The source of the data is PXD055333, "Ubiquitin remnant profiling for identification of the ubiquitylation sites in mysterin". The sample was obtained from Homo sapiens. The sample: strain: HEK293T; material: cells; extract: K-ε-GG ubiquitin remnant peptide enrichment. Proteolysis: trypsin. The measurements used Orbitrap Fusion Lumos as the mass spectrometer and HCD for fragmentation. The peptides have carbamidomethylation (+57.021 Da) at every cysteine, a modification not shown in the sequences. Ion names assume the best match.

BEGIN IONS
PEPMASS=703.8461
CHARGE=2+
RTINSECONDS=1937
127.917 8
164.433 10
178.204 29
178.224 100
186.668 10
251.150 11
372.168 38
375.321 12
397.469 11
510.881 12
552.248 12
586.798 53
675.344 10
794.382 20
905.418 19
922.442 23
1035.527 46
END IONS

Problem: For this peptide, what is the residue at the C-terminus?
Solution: Lysine (K)

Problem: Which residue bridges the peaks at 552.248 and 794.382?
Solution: The two peaks differ by 242.134; this matches lysine (K) with a diglycine remnant of ubiquitin, residue mass 242.138.

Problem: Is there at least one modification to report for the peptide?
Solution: Yes. What should be reported: a diglycine remnant of ubiquitin on K6.

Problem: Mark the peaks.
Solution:
mz,ion
586.798,y9++
1035.527,y8+
372.168,b3+
922.442,y7+
794.382,y6+
905.418,y7-NH3+
552.248,y5+
251.150,internal HL

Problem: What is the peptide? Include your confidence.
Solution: AYHLQK(gg)STCGK
How sure: probable

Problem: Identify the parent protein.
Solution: Large ribosomal subunit protein eL37 (RPL37, P61927), residues 26 to 36.